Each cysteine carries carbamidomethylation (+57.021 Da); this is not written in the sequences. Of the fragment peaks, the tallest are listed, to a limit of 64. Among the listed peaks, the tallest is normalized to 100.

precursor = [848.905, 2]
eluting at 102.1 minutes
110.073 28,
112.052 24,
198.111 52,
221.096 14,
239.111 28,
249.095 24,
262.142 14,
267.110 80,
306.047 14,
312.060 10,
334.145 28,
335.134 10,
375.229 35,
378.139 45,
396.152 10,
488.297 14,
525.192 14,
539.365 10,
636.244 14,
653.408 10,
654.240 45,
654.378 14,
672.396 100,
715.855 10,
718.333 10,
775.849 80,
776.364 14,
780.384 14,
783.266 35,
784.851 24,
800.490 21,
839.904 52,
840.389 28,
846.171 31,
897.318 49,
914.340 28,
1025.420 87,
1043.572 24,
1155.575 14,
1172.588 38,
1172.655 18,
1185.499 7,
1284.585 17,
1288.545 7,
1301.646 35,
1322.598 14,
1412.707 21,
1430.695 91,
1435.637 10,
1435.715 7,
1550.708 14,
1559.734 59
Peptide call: HEEEEENKPSLLDK (very high, 99%)
Theoretical neutral mass: 1695.7952 Da | Explained intensity: 73% | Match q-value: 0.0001 | Observed mass: 1695.795 Da
Assignments: imm. H = 110.073, a2 = 239.111, b2-18 = 249.095, y2 = 262.142, b2 = 267.110, y3 = 375.229, b3-18 = 378.139, b3 = 396.152, b4 = 525.192, b5 = 654.240, y6-18 = 654.378, y6 = 672.396, y12(2+) = 715.855, b12(2+) = 718.333, b13(2+) = 775.849, y13(2+) = 780.384, b6 = 783.266, y7 = 800.490, parent-18(2+) = 839.904, parent-17(2+) = 840.389, b7 = 897.318, b8 = 1025.420, y9 = 1043.572, y10-17 = 1155.575, y11 = 1301.646, b11 = 1322.598, y12-18 = 1412.707, y12 = 1430.695, b13 = 1550.708, y13 = 1559.734

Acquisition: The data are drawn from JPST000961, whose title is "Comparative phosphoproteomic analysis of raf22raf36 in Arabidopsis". The material is from Arabidopsis thaliana. enzyme=trypsin. The peptides were measured on TripleTOF 5600.